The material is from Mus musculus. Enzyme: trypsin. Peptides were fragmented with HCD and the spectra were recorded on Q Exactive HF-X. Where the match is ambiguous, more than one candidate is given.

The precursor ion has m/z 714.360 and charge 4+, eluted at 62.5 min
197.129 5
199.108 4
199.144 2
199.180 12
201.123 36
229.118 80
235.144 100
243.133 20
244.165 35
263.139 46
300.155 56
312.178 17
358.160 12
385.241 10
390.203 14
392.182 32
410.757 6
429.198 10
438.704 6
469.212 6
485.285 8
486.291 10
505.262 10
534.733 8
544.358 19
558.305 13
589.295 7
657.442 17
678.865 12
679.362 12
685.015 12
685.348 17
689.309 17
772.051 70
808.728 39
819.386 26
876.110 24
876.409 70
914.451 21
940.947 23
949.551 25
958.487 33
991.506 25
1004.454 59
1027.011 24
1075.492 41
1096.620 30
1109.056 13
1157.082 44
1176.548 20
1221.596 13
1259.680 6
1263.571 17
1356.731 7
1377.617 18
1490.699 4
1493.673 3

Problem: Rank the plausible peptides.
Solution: LDAIEPYHSDRSNPYFEYLQIRK (0.99)

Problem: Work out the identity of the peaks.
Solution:
- 201.12: a2+
- 229.12: b2+
- 300.16: b3+
- 410.76: y6++
- 429.20: int. DAIE
- 544.36: y4+
- 657.44: y5+
- 678.87: y10++
- 679.36: y10++ iso1
- 685.02: y16+++
- 685.35: y16+++ iso1
- 876.11: y21+++
- 914.45: y22+++
- 949.55: y7+
- 958.49: y15++
- 1027.01: y16++
- 1096.62: y8+
- 1157.08: y18++
- 1221.60: y19++
- 1259.68: y9+
- 1356.73: y10+
Likely also present: YVELFLNSTAGASGGAYEHR/3 at m/z 714.68, with b2+ 263.14, y2+ 312.18, b3+ 392.18, y10+ 1004.45, y11+ 1075.49, y12+ 1176.55, y13+ 1263.57, y14+ 1377.62, y15+ 1490.70